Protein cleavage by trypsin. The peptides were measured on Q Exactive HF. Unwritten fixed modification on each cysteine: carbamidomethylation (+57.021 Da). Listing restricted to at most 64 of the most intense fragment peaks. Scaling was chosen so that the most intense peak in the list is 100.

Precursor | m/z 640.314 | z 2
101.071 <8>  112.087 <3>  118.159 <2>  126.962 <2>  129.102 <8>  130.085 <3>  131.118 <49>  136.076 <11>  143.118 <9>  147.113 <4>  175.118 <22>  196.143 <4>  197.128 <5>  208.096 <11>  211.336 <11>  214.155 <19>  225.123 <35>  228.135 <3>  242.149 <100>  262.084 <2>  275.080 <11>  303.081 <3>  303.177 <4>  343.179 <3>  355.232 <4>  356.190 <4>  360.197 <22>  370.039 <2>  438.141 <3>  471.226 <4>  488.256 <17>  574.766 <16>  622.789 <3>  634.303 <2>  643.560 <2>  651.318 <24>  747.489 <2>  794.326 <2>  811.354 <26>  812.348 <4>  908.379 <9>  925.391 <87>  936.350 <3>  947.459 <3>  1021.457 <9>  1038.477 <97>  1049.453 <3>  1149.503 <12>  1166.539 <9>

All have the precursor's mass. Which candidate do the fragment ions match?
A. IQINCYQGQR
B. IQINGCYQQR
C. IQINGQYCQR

A, namely IQINCYQGQR. Matched b and y ion counts: 11 for A, 8 for B and 8 for C.

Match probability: 99%
What each peak is: 175.118: y1+ +R | 303.177: y2+ +Q | 360.197: y3+ +G | 488.256: y4+ +Q | 651.318: y5+ +Y | 811.354: y6+ +C | 925.391: y7+ +N | 1038.477: y8+ +I | 1166.539: y9+ +Q | 242.149: b2+ +IQ | 355.232: b3+ +I | 471.226: y4-NH3+ | 794.326: y6-NH3+ | 1021.457: y8-NH3+ | 1149.503: y9-NH3+ | 225.123: b2-NH3+ | 214.155: a2+ | 228.135: IN internal | 275.080: NC internal | 356.190: QIN internal | 438.141: NCY internal | 101.071: immonium Q | 112.087: immonium R-NH3 | 136.076: immonium Y